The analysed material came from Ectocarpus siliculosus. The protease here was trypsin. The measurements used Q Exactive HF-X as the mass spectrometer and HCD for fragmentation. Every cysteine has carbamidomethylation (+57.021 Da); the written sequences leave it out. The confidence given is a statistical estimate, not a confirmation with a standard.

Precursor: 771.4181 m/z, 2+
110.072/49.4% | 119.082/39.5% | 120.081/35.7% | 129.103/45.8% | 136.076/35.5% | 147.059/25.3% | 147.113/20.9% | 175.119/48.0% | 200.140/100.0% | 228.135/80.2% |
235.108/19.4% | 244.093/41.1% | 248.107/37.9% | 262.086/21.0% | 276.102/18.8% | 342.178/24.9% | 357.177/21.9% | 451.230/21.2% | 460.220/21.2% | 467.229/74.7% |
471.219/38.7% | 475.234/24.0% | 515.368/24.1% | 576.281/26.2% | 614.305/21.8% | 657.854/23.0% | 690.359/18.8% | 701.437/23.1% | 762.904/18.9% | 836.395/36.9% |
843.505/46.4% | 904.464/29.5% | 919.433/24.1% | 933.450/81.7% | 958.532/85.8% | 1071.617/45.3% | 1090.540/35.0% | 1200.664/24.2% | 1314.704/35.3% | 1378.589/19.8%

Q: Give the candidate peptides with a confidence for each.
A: NLNELDAAADVIKR (0.99)

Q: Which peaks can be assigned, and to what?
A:
175.119  y1
200.140  a2
228.135  b2
244.093  internal NE
342.178  b3
357.177  internal LNE
471.219  b4
515.368  y4
657.854  y12^2
701.437  y6
762.904  parent-NH3^2
843.505  y8
958.532  y9
1071.617  y10
1200.664  y11
1314.704  y12

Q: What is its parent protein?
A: Uncharacterized protein (Esi_0189_0025, D7FPF1), residues 86 to 99.

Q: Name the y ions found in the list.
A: y1, y4, y6, y8, y9, y10, y11 and y12.

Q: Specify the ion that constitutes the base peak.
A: Ion a2 is the peak at m/z 200.140: the first 2 residues (NL), charge 1+, minus CO.

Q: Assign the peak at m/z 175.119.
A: That's y1 at m/z 175.119, in other words the last residue (R), charge 1+.